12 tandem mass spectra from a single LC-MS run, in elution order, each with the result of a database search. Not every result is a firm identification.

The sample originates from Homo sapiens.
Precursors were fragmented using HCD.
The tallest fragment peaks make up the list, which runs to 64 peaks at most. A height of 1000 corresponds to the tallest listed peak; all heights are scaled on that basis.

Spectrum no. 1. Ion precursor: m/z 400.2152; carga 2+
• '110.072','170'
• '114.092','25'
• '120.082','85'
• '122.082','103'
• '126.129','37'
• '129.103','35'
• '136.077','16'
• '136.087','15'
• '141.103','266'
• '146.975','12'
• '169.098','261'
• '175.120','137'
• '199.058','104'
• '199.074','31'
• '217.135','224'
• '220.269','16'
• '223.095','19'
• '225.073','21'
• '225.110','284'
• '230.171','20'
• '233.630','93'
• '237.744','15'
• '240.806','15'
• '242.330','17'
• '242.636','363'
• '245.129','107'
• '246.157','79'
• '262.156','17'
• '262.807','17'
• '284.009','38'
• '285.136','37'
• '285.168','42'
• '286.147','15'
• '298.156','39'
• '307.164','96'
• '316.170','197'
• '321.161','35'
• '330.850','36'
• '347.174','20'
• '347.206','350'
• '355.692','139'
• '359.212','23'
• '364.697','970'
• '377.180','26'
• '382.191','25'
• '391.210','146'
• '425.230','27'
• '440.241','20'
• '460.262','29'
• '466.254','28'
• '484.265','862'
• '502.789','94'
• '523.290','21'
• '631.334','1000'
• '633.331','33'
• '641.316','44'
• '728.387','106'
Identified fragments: H immonium at 110.072 | F immonium at 120.082 | a2 at 141.103 | b2 at 169.098 | y1 at 175.120 | internal PF-28 at 217.135 | y4-18^2 at 233.630 | y4^2 at 242.636 | internal PF at 245.129 | y2 at 246.157 | internal FH at 285.136 | b3-18 at 298.156 | y5-18^2 at 307.164 | b3 at 316.170 | y3 at 347.206 | y6-18^2 at 355.692 | y6^2 at 364.697 | internal PFH at 382.191 | prec-18^2 at 391.210 | y4-18 at 466.254 | y4 at 484.265 | y5 at 631.334 | y6 at 728.387
Interpretation: APFHTAR
Estimated confidence: almost certain, 99%
Chemical formula: C36H54N12O9
Bonds covered: 6 of 6
Observed mass: 798.416 Da

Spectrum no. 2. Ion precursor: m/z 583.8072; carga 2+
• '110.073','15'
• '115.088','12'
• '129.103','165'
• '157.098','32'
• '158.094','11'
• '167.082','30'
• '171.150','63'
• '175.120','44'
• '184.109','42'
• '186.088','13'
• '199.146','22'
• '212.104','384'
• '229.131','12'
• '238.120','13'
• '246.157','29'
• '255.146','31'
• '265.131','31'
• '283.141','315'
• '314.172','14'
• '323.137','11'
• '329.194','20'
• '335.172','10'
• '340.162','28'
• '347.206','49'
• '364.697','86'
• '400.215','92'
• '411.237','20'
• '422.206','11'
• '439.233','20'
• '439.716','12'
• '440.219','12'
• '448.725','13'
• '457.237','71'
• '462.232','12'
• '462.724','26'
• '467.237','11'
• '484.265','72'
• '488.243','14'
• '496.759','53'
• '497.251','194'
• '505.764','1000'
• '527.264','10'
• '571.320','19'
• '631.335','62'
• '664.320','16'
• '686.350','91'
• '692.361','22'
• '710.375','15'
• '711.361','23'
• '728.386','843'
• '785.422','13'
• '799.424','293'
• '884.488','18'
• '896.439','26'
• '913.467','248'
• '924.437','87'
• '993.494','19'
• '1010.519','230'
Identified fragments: H immonium at 110.073 | a2 at 129.103 | b2 at 157.098 | y1-17 at 158.094 | y1 at 175.120 | internal PN-28 at 184.109 | internal NA at 186.088 | internal PN at 212.104 | y2-17 at 229.131 | y2 at 246.157 | internal PNA at 283.141 | y3-18 at 329.194 | y3 at 347.206 | y6^2 at 364.697 | y7^2 at 400.215 | a5 at 411.237 | b5-17 at 422.206 | b5 at 439.233 | y8-17^2 at 448.725 | y8^2 at 457.237 | y4-17 at 467.237 | y4 at 484.265 | b10-17^2 at 488.243 | y9-17^2 at 497.251 | y9^2 at 505.764 | internal PNAPF at 527.264 | y5 at 631.335 | internal PNAPFH at 664.320 | y6-18 at 710.375 | y6-17 at 711.361 | y6 at 728.386 | y7 at 799.424 | y8-17 at 896.439 | y8 at 913.467 | y9-17 at 993.494 | y9 at 1010.519
Interpretation: GVPNAPFHTAR
Estimated confidence: almost certain, 99%
Chemical formula: C52H79N17O14
Bonds covered: 9 of 10
Observed mass: 1165.600 Da

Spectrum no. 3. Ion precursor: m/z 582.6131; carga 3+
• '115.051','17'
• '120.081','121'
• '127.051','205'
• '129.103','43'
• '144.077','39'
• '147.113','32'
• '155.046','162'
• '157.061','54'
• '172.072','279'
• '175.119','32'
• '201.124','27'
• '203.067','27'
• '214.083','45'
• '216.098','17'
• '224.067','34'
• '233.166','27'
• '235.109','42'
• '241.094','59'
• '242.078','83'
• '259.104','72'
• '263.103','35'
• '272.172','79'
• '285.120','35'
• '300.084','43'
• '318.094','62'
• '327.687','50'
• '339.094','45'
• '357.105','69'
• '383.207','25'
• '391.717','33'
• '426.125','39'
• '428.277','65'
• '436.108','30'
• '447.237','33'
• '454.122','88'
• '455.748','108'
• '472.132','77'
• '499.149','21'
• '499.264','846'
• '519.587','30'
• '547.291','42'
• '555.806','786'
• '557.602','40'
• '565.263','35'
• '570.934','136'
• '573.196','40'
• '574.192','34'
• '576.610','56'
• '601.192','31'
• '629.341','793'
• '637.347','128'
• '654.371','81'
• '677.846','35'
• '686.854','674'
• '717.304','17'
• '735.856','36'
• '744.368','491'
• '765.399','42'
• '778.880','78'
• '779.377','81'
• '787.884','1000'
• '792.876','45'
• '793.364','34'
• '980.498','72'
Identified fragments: F immonium at 120.081 | a2 at 144.077 | b2-17 at 155.046 | b2 at 172.072 | y1 at 175.119 | internal LS at 201.124 | internal SD at 203.067 | internal SQ at 216.098 | internal DF-28 at 235.109 | b3-18 at 241.094 | b3-17 at 242.078 | b3 at 259.104 | internal DF at 263.103 | y2 at 272.172 | internal SDD-18 at 300.084 | internal SDD at 318.094 | y5^2 at 327.687 | b4-17 at 357.105 | y6-17^2 at 383.207 | y6^2 at 391.717 | y3 at 428.277 | y7-17^2 at 447.237 | y7^2 at 455.748 | b5-17 at 472.132 | y8^2 at 499.264 | y9-17^2 at 547.291 | y9^2 at 555.806 | prec-18^3 at 576.610 | y10^2 at 629.341 | y5-17 at 637.347 | y5 at 654.371 | y11-18^2 at 677.846 | y11^2 at 686.854 | y12-17^2 at 735.856 | y12^2 at 744.368 | y6-17 at 765.399 | y13-18^2 at 778.880 | y13-17^2 at 779.377 | y13^2 at 787.884 | y8-17 at 980.498
Interpretation: GNSDDFLSQQPERPR
Estimated confidence: almost certain, 99%
Chemical formula: C72H112N24O27
Bonds covered: 12 of 14
Observed mass: 1744.817 Da

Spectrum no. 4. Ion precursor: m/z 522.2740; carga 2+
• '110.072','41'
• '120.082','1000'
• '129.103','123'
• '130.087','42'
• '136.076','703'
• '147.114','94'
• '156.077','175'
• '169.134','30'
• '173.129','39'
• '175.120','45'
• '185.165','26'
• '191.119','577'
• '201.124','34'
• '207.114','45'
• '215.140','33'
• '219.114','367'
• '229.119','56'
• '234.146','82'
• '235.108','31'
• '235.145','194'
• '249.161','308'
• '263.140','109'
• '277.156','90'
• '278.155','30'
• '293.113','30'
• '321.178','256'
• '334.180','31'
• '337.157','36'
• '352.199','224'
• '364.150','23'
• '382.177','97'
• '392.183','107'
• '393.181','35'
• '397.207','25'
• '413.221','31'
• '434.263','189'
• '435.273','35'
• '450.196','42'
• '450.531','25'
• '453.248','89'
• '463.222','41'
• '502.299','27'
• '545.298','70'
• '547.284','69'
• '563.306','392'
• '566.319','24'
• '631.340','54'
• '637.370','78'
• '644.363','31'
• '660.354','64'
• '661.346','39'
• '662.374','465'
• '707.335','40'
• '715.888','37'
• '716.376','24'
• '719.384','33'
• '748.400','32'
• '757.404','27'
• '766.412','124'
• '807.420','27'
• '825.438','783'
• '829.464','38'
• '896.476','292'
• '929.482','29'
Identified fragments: F immonium at 120.082 | y1-18 at 129.103 | y1-17 at 130.087 | Y immonium at 136.076 | y1 at 147.114 | internal IS-28 at 173.129 | a2 at 191.119 | internal IS at 201.124 | internal AY-28 at 207.114 | b2 at 219.114 | internal VE at 229.119 | y2 at 234.146 | internal AY at 235.108 | internal YV-28 at 235.145 | internal YV at 263.140 | y3 at 321.178 | internal AYV at 334.180 | b3 at 382.177 | internal YVE at 392.183 | y7^2 at 413.221 | y4 at 434.263 | internal AYVE at 463.222 | y5-18 at 545.298 | y5 at 563.306 | y6-18 at 644.363 | y6 at 662.374 | y7-18 at 807.420 | y7 at 825.438 | y8 at 896.476
Interpretation: FAYVEISSK
Estimated confidence: almost certain, 99%
Chemical formula: C49H74N10O15
Bonds covered: 8 of 8
Observed mass: 1042.533 Da

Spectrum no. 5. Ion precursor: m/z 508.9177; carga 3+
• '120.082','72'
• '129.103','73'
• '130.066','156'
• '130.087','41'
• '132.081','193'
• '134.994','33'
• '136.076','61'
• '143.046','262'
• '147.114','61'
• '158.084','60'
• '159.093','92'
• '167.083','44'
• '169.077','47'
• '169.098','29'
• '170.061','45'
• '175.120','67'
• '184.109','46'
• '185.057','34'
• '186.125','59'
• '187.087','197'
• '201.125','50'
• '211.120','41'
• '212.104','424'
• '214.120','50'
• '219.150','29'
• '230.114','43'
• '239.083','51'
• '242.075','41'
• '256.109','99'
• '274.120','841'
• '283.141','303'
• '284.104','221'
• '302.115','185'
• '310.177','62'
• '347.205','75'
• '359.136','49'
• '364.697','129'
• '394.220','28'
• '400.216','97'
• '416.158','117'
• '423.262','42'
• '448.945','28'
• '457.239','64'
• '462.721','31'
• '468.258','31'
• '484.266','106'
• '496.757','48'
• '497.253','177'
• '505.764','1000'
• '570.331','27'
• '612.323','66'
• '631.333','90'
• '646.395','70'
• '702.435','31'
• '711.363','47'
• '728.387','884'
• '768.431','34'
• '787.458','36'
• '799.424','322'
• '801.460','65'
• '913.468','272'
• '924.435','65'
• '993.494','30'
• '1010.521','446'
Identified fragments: F immonium at 120.082 | W immonium at 159.093 | internal AP at 169.098 | y1 at 175.120 | internal PN-28 at 184.109 | internal PN at 212.104 | internal GGV at 214.120 | a2 at 274.120 | internal PNA at 283.141 | b2-18 at 284.104 | b2 at 302.115 | y3 at 347.205 | b3 at 359.136 | y6^2 at 364.697 | y7^2 at 400.216 | b4 at 416.158 | y8^2 at 457.239 | y4 at 484.266 | y9-18^2 at 496.757 | y9-17^2 at 497.253 | y9^2 at 505.764 | y12^2 at 612.323 | y5 at 631.333 | y6-17 at 711.363 | y6 at 728.387 | y7 at 799.424 | y8 at 913.468 | y9-17 at 993.494 | y9 at 1010.521
Interpretation: DWGGVPNAPFHTAR
Estimated confidence: almost certain, 99%
Chemical formula: C69H97N21O19
Bonds covered: 11 of 13
Observed mass: 1523.731 Da

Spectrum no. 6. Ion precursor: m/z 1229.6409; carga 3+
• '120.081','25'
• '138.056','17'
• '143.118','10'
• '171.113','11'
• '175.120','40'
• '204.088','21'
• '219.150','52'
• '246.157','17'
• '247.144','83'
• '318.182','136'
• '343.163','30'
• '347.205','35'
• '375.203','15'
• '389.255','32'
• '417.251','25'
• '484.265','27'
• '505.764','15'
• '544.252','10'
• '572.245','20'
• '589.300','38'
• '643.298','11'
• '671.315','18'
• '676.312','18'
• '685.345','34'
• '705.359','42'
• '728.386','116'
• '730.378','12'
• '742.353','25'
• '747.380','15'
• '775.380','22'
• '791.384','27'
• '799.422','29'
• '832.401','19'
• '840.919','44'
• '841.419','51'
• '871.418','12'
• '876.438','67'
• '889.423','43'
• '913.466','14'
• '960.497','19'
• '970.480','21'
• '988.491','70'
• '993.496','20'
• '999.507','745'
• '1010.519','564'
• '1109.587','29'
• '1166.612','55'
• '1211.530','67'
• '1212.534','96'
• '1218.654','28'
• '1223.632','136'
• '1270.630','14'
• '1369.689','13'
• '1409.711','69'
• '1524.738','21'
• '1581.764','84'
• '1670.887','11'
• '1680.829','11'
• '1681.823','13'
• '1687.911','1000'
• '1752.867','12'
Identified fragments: F immonium at 120.081 | internal VA-28 at 143.118 | internal VA at 171.113 | y1 at 175.120 | internal FV-28 at 219.150 | y2 at 246.157 | internal FV at 247.144 | internal FVA at 318.182 | internal AVGD at 343.163 | y3 at 347.205 | internal FVAV at 417.251 | y4 at 484.265 | y9^2 at 505.764 | y13^2 at 705.359 | y6 at 728.386 | y15^2 at 791.384 | y7 at 799.422 | y16-17^2 at 832.401 | y16^2 at 840.919 | y16^2 13C at 841.419 | y17^2 at 876.438 | y8 at 913.466 | y9-17 at 993.496 | y19^2 at 999.507 | y9 at 1010.519 | y10 at 1109.587 | y11 at 1166.612 | y12 at 1223.632 | y13 at 1409.711 | y14 at 1524.738 | y15 at 1581.764 | y16 at 1680.829 | y16 13C at 1681.823
Interpretation: QALLLPSLADGATPALRFVAVGDWGGVPNAPFHTAR via the M+1 peak
Estimated confidence: about even, 45%
Close rivals: QALLLPSLADGATPALR(+0.98)FVAVGDWGGVPNAPFHTAR [less likely, 25%]; Q(+0.98)ALLLPSLADGATPALRFVAVGDWGGVPNAPFHTAR [less likely, 20%]
Observed mass: 3685.901 Da (M+1 peak)

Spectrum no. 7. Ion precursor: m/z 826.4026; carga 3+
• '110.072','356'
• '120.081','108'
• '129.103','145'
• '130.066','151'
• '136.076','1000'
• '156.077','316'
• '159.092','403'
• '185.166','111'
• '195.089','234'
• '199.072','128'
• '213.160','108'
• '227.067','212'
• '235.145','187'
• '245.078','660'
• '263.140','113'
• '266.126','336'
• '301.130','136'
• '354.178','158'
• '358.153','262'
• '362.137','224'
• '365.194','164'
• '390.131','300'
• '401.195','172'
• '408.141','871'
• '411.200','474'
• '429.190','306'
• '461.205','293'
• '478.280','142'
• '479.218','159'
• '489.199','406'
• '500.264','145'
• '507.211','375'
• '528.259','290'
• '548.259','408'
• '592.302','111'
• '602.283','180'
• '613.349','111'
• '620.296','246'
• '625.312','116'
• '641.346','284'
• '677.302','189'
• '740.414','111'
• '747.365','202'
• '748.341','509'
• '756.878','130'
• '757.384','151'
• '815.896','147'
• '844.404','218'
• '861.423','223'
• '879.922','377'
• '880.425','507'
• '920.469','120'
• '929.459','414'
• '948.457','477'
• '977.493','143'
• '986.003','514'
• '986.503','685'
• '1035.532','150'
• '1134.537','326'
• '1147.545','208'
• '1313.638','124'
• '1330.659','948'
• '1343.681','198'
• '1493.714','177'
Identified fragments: H immonium at 110.072 | Y immonium at 136.076 | y1 at 156.077 | W immonium at 159.092 | internal VL-28 at 185.166 | internal GH at 195.089 | internal VL at 213.160 | b2-18 at 227.067 | internal YV-28 at 235.145 | b2 at 245.078 | internal YV at 263.140 | internal AGH at 266.126 | internal HY at 301.130 | y3 at 354.178 | internal GHY at 358.153 | internal VAGH at 365.194 | b3-18 at 390.131 | b3 at 408.141 | y4 at 411.200 | internal AGHY at 429.190 | a4 at 479.218 | b4-18 at 489.199 | b4 at 507.211 | y5 at 548.259 | a5 at 592.302 | b5-18 at 602.283 | b5 at 620.296 | y6 at 677.302 | y13^2 at 747.365 | y7 at 748.341 | y14^2 at 815.896 | y15^2 at 844.404 | y8 at 861.423 | y16^2 at 879.922 | y16^2 13C at 880.425 | y17^2 at 929.459 | y9 at 948.457 | y18^2 at 986.003 | y18^2 13C at 986.503 | y19^2 at 1035.532 | y10 at 1134.537 | b10 at 1147.545 | y12 at 1330.659 | y13 at 1493.714
Interpretation: EDYVLVAGHYPVWSIAEHGPTH
Estimated confidence: almost certain, 99%
Chemical formula: C115H161N29O33
Bonds covered: 18 of 21
Observed mass: 2476.186 Da

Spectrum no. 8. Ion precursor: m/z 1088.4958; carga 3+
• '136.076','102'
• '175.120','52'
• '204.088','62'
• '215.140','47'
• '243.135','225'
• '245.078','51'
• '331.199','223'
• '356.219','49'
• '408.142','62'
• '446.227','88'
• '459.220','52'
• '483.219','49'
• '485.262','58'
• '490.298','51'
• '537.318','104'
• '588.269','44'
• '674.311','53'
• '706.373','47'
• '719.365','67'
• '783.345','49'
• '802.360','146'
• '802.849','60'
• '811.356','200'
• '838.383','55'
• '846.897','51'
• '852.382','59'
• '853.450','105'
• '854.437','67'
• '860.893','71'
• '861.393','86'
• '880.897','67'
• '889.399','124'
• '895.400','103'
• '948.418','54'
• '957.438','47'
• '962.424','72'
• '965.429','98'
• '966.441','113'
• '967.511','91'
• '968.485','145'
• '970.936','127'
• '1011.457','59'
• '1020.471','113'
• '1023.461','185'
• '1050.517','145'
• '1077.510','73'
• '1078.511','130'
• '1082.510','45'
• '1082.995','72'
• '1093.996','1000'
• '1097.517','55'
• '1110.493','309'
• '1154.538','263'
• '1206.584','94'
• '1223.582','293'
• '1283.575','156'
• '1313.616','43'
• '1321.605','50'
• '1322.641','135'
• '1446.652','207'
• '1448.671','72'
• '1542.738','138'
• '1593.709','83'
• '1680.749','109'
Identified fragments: Y immonium at 136.076 | internal DE at 245.078 | y3 at 331.199 | y4 at 446.227 | b8^2 at 483.219 | b6 at 674.311 | b7 at 802.360 | b14-17^2 at 802.849 | b14^2 at 811.356 | y7 at 838.383 | b15-17^2 at 852.382 | b15^2 at 860.893 | b15^2 13C at 861.393 | b16-17^2 at 880.897 | b16^2 at 889.399 | y8 at 895.400 | y9-18 at 948.418 | b17-17^2 at 962.424 | b8 at 965.429 | y9 at 966.441 | b17^2 at 970.936 | b18-18^2 at 1011.457 | b18^2 at 1020.471 | y10 at 1023.461 | a9 at 1050.517 | b9 at 1078.511 | prec-17^3 at 1082.510 | y11 at 1110.493 | b10 at 1206.584 | y12 at 1223.582 | b11 at 1321.605 | y13 at 1322.641 | y15 at 1542.738
Interpretation: GHDHNLQYLQDENGVGYVLSGAGNFMDPSK via the M+1 peak
Estimated confidence: highly likely, 85%
Close rivals: GHDHNLQYLQDEN(+0.98)GVGYVLSGAGNFMDPSK [less likely, 5%]
Chemical formula: C141H208N40O48S
Bonds covered: 18 of 29
Observed mass: 3262.466 Da (M+1 peak)

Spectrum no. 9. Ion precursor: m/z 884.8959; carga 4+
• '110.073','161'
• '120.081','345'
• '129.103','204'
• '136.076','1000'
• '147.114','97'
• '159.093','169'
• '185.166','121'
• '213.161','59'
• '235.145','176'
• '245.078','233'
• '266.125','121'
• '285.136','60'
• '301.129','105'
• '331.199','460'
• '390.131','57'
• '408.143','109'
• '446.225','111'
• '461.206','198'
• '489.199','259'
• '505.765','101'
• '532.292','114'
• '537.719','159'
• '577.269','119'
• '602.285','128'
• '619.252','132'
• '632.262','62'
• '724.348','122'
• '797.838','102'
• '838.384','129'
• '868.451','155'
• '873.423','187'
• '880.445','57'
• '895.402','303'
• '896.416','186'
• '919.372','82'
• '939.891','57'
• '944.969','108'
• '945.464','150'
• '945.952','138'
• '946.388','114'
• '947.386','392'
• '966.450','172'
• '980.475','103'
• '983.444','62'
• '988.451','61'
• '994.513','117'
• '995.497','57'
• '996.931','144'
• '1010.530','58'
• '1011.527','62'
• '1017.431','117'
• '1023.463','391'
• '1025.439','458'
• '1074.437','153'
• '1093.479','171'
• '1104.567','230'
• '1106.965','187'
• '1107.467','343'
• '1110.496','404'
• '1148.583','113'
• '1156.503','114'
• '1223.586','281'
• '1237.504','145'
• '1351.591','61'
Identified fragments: H immonium at 110.073 | F immonium at 120.081 | y1-18 at 129.103 | Y immonium at 136.076 | y1 at 147.114 | y3 at 331.199 | y4 at 446.225 | y5 at 577.269 | y6 at 724.348 | y7 at 838.384 | y8 at 895.402 | b16-17^2 at 939.891 | y9 at 966.450 | y10 at 1023.463 | y21^2 at 1093.479 | y11 at 1110.496 | y12 at 1223.586
Interpretation: LC(+57.02)GHDHNLQYLQDEN(+0.98)GVGYVLSGAGNFMDPSK
Estimated confidence: more likely than not, 65%
Close rivals: LC(+57.02)GHDHN(+0.98)LQYLQDENGVGYVLSGAGNFMDPSK [less likely, 10%]; LC(+57.02)GHDHNLQYLQ(+0.98)DENGVGYVLSGAGNFMDPSK [less likely, 5%]; LC(+57.02)GHDHNLQ(+0.98)YLQDENGVGYVLSGAGNFMDPSK [less likely, 5%]; another sequence or form [less likely, 15%]
Observed mass: 3535.554 Da

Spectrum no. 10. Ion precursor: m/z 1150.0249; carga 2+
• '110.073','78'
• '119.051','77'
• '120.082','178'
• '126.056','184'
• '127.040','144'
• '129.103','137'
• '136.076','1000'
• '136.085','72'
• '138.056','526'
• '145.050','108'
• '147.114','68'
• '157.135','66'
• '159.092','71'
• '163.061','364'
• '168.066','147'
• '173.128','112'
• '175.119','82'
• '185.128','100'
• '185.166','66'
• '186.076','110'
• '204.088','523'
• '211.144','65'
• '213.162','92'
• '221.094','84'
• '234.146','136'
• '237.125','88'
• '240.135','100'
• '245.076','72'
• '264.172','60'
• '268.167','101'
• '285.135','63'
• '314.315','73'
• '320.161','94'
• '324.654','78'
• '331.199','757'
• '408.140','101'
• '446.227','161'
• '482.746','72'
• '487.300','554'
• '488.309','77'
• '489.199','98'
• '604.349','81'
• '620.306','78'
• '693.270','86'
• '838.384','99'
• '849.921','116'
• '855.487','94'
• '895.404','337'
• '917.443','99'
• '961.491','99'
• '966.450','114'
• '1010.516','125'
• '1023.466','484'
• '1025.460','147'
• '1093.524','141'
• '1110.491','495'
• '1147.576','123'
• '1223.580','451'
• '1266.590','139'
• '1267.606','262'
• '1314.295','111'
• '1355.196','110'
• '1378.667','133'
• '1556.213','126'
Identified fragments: F immonium at 120.082 | y1-18 at 129.103 | Y immonium at 136.076 | y1 at 147.114 | y2 at 234.146 | internal VGY at 320.161 | y3 at 331.199 | y4 at 446.227 | y7 at 838.384 | y17^2 at 849.921 | y8 at 895.404 | y9 at 966.450 | y10 at 1023.466 | y11 at 1110.491 | y12 at 1223.580
Interpretation: LQDEN(+0.98)GVGYVLSGAGNFMDPSK
Estimated confidence: more likely than not, 75%
Close rivals: LQ(+0.98)DENGVGYVLSGAGNFMDPSK [less likely, 10%]; another sequence or form [less likely, 15%]
Observed mass: 2298.035 Da

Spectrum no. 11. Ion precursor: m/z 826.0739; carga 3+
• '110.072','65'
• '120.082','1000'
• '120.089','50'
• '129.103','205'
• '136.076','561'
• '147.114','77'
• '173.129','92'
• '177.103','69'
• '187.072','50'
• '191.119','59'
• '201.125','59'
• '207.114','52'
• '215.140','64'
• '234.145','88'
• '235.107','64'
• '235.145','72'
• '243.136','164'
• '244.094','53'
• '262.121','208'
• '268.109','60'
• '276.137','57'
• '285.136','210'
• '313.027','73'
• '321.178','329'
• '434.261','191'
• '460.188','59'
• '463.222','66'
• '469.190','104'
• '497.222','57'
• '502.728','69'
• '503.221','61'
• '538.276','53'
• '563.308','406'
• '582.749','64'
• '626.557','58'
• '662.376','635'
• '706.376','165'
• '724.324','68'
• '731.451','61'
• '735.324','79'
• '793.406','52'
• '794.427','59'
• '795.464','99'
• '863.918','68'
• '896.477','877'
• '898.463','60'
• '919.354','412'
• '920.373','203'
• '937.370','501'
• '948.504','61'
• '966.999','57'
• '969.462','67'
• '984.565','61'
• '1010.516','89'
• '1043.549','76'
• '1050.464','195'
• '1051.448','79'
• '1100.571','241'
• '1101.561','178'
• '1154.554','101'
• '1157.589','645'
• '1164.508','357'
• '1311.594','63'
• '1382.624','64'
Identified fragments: H immonium at 110.072 | F immonium at 120.082 | y1-18 at 129.103 | Y immonium at 136.076 | y1 at 147.114 | internal SL-28 at 173.129 | internal SL at 201.125 | internal AY-28 at 207.114 | internal EI-28 at 215.140 | y2 at 234.145 | internal AY at 235.107 | internal EI at 243.136 | internal GGF at 262.121 | internal GFA at 276.137 | internal FH at 285.136 | y3 at 321.178 | y4 at 434.261 | internal AYVE at 463.222 | y5 at 563.308 | y6 at 662.376 | y8 at 896.477 | y9 at 1043.549 | y10 at 1100.571 | y11 at 1157.589
Interpretation: LRFHYGTEDSLGGFAYVEISSK
Estimated confidence: highly likely, 90%
Chemical formula: C113H166N28O35
Bonds covered: 10 of 21
Observed mass: 2475.200 Da

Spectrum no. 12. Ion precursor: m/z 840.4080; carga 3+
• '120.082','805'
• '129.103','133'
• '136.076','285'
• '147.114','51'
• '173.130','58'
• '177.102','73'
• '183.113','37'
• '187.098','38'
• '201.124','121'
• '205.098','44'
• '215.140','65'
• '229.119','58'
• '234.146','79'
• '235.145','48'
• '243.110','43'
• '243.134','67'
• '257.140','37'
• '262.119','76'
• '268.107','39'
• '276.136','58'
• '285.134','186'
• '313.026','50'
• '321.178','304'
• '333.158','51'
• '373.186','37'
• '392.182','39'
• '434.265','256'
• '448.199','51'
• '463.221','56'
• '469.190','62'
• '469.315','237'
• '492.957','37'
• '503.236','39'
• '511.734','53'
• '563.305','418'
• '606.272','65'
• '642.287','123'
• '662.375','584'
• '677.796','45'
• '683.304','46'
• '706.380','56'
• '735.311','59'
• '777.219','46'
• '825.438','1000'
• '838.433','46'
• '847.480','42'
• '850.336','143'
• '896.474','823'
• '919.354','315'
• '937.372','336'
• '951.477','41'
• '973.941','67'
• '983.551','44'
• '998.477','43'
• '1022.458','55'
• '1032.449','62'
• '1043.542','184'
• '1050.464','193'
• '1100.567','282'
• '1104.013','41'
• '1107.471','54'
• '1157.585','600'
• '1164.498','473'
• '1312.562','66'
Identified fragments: F immonium at 120.082 | a1 at 129.103 | Y immonium at 136.076 | y1 at 147.114 | internal SL-28 at 173.130 | internal GF-28 at 177.102 | internal SL-18 at 183.113 | internal SL at 201.124 | internal GF at 205.098 | internal EI-28 at 215.140 | internal VE at 229.119 | y2 at 234.146 | internal EI at 243.134 | internal FH-28 at 257.140 | internal GGF at 262.119 | internal GFA at 276.136 | internal FH at 285.134 | y3 at 321.178 | internal GGFA at 333.158 | internal YVE at 392.182 | y4 at 434.265 | internal FHY at 448.199 | internal AYVE at 463.221 | y5 at 563.305 | y6 at 662.375 | y7 at 825.438 | y8 at 896.474 | y9 at 1043.542 | y10 at 1100.567 | y20^2 at 1104.013 | y11 at 1157.585
Interpretation: (+43.01)-LRFHYGTEDSLGGFAYVEISSK
Estimated confidence: highly likely, 90%
Chemical formula: C114H167N29O36
Bonds covered: 12 of 21
Observed mass: 2518.202 Da